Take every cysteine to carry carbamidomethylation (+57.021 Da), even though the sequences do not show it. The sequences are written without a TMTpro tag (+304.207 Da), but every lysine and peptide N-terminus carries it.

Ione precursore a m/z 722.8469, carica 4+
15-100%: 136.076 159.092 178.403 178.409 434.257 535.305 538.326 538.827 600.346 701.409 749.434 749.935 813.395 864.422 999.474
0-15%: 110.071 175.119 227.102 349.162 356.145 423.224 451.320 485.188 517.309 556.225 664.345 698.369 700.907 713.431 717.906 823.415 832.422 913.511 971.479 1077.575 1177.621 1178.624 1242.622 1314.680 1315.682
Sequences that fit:
- ETYDWYPNHHTYAELM[Oxidation]QTLR	90%
Calculated mass: 2887.3560 Da
Backbone bonds with an ion: 8 of 19
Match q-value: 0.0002
Protein: Small ribosomal subunit protein mS33 (MRPS33, Q9Y291)
Protein positions: 47-66
Species: Homo sapiens
Neutral mass: 2887.358 Da
Peak labels: [(175.119, "y1"), (517.309, "y4"), (664.345, "y5"), (434.257, "b1"), (535.305, "b2"), (698.369, "b3"), (813.395, "b4"), (999.474, "b5"), (600.346, "y5-CH4SO"), (713.431, "y6-CH4SO"), (913.511, "y8-CH4SO"), (1177.621, "y10-CH4SO"), (1314.680, "y11-CH4SO"), (971.479, "a5"), (349.162, "int PNH"), (110.071, "Imm-H"), (136.076, "Imm-Y"), (159.092, "Imm-W"), (1178.624, "y10-CH4SO 13C"), (1315.682, "y11-CH4SO 13C")]

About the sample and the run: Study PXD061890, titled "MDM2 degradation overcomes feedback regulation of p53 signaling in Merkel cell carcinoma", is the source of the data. The sample comes from Homo sapiens. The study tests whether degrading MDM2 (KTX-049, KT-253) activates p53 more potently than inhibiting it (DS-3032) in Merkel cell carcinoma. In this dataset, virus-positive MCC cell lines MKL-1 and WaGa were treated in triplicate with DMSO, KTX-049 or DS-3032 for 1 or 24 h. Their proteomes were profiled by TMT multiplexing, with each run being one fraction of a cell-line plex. Protein digestion was performed with trypsin. Instrument used: Orbitrap Fusion Lumos. Fragmentation used: HCD.